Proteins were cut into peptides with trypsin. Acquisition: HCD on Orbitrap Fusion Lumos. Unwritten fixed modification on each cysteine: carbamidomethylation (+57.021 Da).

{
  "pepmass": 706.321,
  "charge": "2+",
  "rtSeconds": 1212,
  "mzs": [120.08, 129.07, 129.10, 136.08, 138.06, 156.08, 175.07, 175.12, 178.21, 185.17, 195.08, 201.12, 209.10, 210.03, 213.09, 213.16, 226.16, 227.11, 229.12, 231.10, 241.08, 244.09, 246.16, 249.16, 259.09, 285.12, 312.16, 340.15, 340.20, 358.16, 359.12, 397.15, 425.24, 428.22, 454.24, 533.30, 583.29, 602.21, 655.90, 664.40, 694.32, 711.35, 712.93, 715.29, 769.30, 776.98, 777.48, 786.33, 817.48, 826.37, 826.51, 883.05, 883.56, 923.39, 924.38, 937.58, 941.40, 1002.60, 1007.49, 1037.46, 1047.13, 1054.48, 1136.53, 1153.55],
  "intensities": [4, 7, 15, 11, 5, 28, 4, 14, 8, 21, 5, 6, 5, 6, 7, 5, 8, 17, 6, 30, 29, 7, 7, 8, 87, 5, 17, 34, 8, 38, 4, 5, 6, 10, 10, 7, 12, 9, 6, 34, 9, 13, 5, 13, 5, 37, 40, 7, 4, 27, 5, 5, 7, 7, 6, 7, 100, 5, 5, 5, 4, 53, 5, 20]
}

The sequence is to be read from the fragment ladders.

Given a precursor m/z of 706.321 and a charge of 2+, the neutral mass equals 1410.627 Da.

y series, read from the C-terminus, starting from water plus a proton (19.018):
y1 156.08: +137.06 = H
y2 227.11: +71.03 = A
y3 340.20: +113.09 = L/I
y4 454.24: +114.04 = N
y5 583.29: +129.05 = E
y6 711.35: +128.06 = Q
y7 826.37: +115.02 = D
y8 941.40: +115.03 = D
y9 1054.48: +113.08 = L/I
y10 1153.55: +99.07 = V
The gap from the last y ion to the whole peptide (MH+) is 258.08, which corresponds to possibly E + E

b series, reading in from the N-terminus, initial value a proton (1.007):
b2 259.09: +258.08 = possibly E + E
b3 358.16: +99.07 = V

Reading, N- to C-terminus: [258.08 Da]VLDDQENLAH (unresolved stretches are given as masses). L stands for leucine or isoleucine, which have the same mass.

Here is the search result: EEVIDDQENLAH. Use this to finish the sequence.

258.08: EE, 258.085 by calculation
The whole peptide comes to 1410.626 Da, against 1410.627 measured.

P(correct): 99%
Marked peaks: 156.08 [y1]; 185.17 [int. VI-CO]; 201.12 [int. EV-CO]; 209.10 [y2-H2O]; 213.16 [int. VI]; 227.11 [y2]; 229.12 [int. EV]; 231.10 [a2]; 241.08 [b2-H2O]; 244.09 [int. DQ]; 259.09 [b2]; 340.15 [b3-H2O]; 340.20 [y3]; 358.16 [b3]; 359.12 [int. DDQ]; 428.22 [int. ENLA]; 454.24 [y4]; 583.29 [y5]; 694.32 [y6-NH3]; 711.35 [y6]; 826.37 [y7]; 923.39 [y8-H2O]; 924.38 [y8-NH3]; 941.40 [y8]; 1037.46 [y9-NH3]; 1054.48 [y9]; 1136.53 [y10-NH3]; 1153.55 [y10]